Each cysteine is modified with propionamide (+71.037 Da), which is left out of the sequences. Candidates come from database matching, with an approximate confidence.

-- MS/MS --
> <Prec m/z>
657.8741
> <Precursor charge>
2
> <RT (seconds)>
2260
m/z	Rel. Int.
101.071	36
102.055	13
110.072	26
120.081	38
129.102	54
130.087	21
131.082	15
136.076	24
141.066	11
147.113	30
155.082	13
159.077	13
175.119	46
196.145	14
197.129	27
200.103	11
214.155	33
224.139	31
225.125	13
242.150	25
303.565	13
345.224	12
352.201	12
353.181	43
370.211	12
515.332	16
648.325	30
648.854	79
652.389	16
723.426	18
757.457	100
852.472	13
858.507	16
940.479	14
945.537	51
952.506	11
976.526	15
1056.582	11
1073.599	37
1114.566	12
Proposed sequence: QLQSTPTTIGIR - near certain
Mods: none
Calculated monoisotopic mass: 1313.7303 Da
Bonds covered: 6 of 11
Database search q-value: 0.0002
Organism: Bos taurus
Precursor neutral mass: 1313.734 Da
Marked peaks: 101.071 a1; 175.119 y1; 214.155 a2; 224.139 b2-H2O; 225.125 b2-NH3; 242.150 b2; 345.224 y3; 352.201 b3-H2O; 353.181 b3-NH3; 370.211 b3; 757.457 y7; 858.507 y8; 945.537 y9; 952.506 b9-H2O; 1073.599 y10

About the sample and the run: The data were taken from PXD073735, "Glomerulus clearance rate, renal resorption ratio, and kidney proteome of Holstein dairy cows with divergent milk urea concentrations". The sample comes from Bos taurus. Recorded for this sample: strain: German Holstein; material: kidney cortex and medulla; medium: total mixed ration, 15% crude protein. Proteolytic enzyme: trypsin. Spectra were acquired on Q Exactive HF.